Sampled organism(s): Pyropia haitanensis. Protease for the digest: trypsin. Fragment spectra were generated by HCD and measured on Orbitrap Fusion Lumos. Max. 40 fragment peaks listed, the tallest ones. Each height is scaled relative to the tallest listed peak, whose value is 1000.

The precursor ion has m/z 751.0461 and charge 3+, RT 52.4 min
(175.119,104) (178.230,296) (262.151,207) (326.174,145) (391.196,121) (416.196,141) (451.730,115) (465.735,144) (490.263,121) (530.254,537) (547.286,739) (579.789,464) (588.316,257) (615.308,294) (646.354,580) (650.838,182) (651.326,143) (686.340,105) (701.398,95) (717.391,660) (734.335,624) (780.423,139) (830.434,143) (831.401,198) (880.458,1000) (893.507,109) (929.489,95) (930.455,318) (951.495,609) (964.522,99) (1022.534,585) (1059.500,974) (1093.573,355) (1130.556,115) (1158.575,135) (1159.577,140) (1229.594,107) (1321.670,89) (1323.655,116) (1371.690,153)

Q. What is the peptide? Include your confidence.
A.
#1 MYRPADPVEVAAAYAVGVESR [99%]

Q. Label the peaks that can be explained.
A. 175.119 [y_1]; 262.151 [y_2]; 326.174 [internal PVE]; 391.196 [y_3]; 416.196 [b_7^2]; 465.735 [b_8^2]; 490.263 [y_4]; 530.254 [b_9^2]; 547.286 [y_5]; 579.789 [b_10^2]; 588.316 [y_12-NH3^2]; 615.308 [b_11^2]; 646.354 [y_6]; 650.838 [b_12^2]; 686.340 [b_13^2]; 717.391 [y_7]; 734.335 [b_6]; 831.401 [b_7]; 880.458 [y_8]; 930.455 [b_8]; 951.495 [y_9]; 1022.534 [y_10]; 1059.500 [b_9]; 1093.573 [y_11]; 1158.575 [b_10]; 1159.577 [b_10 isotope]; 1229.594 [b_11]; 1321.670 [y_13]; 1371.690 [b_13]

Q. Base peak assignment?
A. m/z 880.458 is identified as y_8, representing the last 8 residues (YAVGVESR), charge 1+.

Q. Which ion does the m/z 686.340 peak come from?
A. The peak at m/z 686.340 is assigned to b_13^2, which represents the first 13 residues (MYRPADPVEVAAA), charge 2+.

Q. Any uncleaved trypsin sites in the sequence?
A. No, none.